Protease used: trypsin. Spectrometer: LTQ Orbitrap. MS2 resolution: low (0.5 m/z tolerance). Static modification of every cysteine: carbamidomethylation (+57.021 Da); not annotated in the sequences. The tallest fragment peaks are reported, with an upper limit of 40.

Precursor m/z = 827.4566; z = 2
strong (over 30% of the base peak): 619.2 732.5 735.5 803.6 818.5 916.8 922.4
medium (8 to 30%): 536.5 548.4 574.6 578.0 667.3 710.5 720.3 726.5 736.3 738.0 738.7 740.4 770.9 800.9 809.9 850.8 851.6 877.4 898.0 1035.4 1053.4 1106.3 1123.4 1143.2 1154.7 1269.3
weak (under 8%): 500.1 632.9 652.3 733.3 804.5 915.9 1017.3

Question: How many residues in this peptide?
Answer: 16 amino acid residues.

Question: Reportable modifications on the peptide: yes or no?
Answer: No, none.

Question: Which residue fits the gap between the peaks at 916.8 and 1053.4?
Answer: The gap amounts to 136.6; the matching residue is histidine (H) at residue mass 137.1.

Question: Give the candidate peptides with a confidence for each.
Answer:
1) IASLDTHIALACAGLK 99%

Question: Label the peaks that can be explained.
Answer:
b5: 500.1
y5: 548.4
y11^2: 578.0
y6: 619.2
a7: 710.5
b7-H2O: 720.3
y14-H2O^2: 726.5
y7: 732.5
y7 isotope: 733.3
y14^2: 735.5
y15^2: 770.9
y8: 803.6
y8 isotope: 804.5
precursor-H2O^2: 818.5
b8: 851.6
y9: 916.8
b9: 922.4
b10: 1035.4
y10: 1053.4
y11: 1154.7

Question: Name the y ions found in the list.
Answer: y5, y6, y7, y8, y9, y10, y11, y14 and y15.

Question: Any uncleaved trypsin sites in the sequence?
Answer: No, none.